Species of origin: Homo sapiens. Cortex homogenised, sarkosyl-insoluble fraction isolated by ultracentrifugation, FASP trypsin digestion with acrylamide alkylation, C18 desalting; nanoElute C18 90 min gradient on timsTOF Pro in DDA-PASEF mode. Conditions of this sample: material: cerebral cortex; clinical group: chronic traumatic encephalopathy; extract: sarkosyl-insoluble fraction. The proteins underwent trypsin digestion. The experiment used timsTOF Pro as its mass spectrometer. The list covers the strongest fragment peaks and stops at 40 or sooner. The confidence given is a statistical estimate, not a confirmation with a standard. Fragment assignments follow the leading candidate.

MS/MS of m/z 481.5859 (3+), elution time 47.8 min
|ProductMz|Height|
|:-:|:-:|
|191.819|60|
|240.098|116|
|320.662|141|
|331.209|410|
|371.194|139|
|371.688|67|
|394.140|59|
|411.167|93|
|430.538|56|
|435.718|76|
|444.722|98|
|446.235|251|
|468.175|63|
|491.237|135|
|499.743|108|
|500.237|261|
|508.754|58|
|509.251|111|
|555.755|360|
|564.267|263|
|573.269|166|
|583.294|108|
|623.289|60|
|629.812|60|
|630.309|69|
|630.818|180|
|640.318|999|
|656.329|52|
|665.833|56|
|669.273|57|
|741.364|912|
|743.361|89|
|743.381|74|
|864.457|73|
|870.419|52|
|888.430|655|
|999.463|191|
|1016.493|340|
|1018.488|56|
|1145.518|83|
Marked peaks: y6^2 320.662 | y3 331.209 | internal-LEQ 371.194 | y8-H2O^2 435.718 | y8^2 444.722 | y4 446.235 | y9-H2O^2 499.743 | y9-NH3^2 500.237 | y9^2 508.754 | y10-H2O^2 564.267 | y10^2 573.269 | y5 583.294 | y6-NH3 623.289 | y11^2 629.812 | y11^2 13C 630.309 | y6 640.318 | y12-H2O^2 656.329 | y7 741.364 | y8-H2O 870.419 | y8 888.430 | y9-NH3 999.463 | y9 1016.493
Rank 1: LALEQFTGHDGVR - high, 99%
Modifications: none | Formula: C63H99N19O20 | Calculated mass: 1441.7314 Da | Explained intensity: 75% | Bonds covered: 9 of 12 | Source protein: Tectonin beta-propeller repeat-containing protein 1 (TECPR1, Q7Z6L1) | Residues: 631-643 | Species: Homo sapiens | Measured neutral mass: 1441.736 Da | Residues the ladder does not order: L1-A2, G11-R13